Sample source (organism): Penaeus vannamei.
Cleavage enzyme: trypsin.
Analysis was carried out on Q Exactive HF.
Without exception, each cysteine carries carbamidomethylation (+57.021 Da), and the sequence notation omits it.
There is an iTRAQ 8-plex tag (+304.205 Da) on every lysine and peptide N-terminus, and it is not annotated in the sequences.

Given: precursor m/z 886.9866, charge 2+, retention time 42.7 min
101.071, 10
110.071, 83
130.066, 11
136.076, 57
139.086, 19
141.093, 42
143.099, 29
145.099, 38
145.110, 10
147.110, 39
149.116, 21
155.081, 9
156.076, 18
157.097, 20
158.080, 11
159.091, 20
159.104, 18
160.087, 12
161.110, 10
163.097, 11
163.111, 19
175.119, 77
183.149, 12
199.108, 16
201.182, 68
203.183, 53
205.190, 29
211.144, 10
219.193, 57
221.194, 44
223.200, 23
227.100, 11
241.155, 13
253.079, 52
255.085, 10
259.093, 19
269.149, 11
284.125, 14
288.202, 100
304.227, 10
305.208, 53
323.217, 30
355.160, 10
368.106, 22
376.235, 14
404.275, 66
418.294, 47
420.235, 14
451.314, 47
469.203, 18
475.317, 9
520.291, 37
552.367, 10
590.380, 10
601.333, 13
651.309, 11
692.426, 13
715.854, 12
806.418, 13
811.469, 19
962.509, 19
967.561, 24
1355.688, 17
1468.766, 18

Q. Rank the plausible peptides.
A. IGSEDGVPIPTDIR
Confidence in the match: near certain, 99%
Also possible: none in contention

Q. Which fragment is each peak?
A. 288.202 (y2) | 175.119 (y1) | 418.294 (b1) | 967.561 (y9) | 962.509 (b7) | 811.469 (y7) | 1355.688 (y13) | 806.418 (b5) | 601.333 (y5) | 475.317 (b2)

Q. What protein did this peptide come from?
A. Muscle LIM protein Mlp84B (C7M84_005724, A0A423TH89), residues 523 to 536.

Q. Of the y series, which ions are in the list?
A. y1, y2, y5, y7, y9 and y13.

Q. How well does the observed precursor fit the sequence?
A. m/z (calc) = 886.9884; error = -2.0 ppm.

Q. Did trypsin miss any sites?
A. No site was missed.